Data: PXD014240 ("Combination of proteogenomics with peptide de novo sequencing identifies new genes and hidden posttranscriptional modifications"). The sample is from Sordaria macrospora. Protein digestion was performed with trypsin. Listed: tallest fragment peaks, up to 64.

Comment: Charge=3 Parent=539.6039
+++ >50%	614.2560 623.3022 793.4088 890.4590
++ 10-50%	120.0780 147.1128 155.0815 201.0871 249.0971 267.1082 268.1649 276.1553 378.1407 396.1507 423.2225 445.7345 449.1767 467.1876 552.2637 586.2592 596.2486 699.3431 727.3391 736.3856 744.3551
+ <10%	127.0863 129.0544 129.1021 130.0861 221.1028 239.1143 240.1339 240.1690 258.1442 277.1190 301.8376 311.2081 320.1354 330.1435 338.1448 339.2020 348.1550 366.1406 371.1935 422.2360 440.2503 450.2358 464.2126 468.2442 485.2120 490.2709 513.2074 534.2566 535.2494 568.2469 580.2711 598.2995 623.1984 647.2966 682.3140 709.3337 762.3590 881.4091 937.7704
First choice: EHEAFLPGLAEFEK 99%
PTMs: none
Theoretical neutral mass: 1615.7882 Da
Explained intensity: 88%
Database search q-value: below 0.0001
Measured neutral mass: 1615.790 Da
Matched peaks: y1 at 147.1128, y2 at 276.1553, y3 at 423.2225, y4 at 552.2637, y5 at 623.3022, y6 at 736.3856, y7 at 793.4088, y8 at 890.4590, y8++ at 445.7345, b2 at 267.1082, b3 at 396.1507, b4 at 467.1876, b5 at 614.2560, b6 at 727.3391, b8 at 881.4091, y1-H2O at 129.1021, y1-NH3 at 130.0861, y2-H2O at 258.1442, y4-H2O at 534.2566, b2-H2O at 249.0971, b3-H2O at 378.1407, b4-H2O at 449.1767, b5-H2O at 596.2486, b6-H2O at 709.3337, a2 at 239.1143, a5 at 586.2592, a6 at 699.3431, internal-PG-CO at 127.0863, internal-PG at 155.0815, internal-EA at 201.0871, internal-LPG at 268.1649, internal-EF at 277.1190, internal-HEA-H2O at 320.1354, internal-EAF-H2O at 330.1435, internal-HEA at 338.1448, internal-PGLA at 339.2020, internal-EAF at 348.1550, internal-GLAE at 371.1935, internal-PGLAE at 468.2442, internal-HEAF at 485.2120